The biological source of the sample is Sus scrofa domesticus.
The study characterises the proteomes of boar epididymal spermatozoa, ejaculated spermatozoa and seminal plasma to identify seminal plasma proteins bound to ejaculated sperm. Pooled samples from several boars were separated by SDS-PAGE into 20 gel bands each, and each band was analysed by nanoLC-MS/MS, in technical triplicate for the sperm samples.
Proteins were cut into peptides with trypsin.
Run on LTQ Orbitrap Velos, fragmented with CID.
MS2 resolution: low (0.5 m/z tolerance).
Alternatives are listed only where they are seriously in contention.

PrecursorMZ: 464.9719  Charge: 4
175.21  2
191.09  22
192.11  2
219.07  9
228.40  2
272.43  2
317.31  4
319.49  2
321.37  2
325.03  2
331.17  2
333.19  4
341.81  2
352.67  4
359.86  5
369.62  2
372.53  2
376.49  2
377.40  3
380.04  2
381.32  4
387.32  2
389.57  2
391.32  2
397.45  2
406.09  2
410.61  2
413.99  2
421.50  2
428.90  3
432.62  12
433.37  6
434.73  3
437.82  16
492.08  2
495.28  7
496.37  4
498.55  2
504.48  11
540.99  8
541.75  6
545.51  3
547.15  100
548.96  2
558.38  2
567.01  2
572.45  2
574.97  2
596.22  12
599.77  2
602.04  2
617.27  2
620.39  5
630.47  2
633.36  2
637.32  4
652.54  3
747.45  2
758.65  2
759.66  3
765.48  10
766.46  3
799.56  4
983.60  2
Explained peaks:
  175.21 y1+
  333.19 y3+
  317.31 y5++
  352.67 y6++
  381.32 y7++
  437.82 y8++
  495.28 y9++
  620.39 y11++
  504.48 y13+++
  547.15 y14+++
  596.22 y15+++
  219.07 b2+
  391.32 b6++
  434.73 b7++
  548.96 b9++
  191.09 a2+
Peptide: AFQDRYSDLGAHYSAR, probability 0.99
Formula: C81H117N25O26
Calculated mass: 1855.8602 Da
Precursor error: -0.9 ppm
Intensity explained: 61%
Backbone bonds with an ion: 12 of 15
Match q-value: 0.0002
Neutral mass: 1855.858 Da